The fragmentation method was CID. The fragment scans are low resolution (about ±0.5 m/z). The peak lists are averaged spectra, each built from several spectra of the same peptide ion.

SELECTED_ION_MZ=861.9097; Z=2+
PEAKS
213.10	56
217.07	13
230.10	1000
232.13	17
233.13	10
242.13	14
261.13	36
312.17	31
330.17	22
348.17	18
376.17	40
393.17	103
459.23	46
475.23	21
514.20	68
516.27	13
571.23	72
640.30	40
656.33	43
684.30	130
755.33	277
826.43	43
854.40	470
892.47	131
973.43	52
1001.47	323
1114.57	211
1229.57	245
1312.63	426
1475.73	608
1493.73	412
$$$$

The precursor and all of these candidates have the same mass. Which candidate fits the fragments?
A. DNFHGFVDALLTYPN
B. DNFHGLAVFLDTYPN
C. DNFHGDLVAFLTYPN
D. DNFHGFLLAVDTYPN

B, sequence DNFHGLAVFLDTYPN.

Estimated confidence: almost certain, 99%
Matched peaks:
mz,ion
230.10,y2 or b2
376.17,y3-NH3
393.17,y3
514.20,b4
571.23,b5
656.33,a6
684.30,b6
755.33,b7
826.43,a8
854.40,b8
973.43,a9
1001.47,b9
1114.57,b10
1229.57,b11
1312.63,b12-H2O
1475.73,b13-H2O
1493.73,y13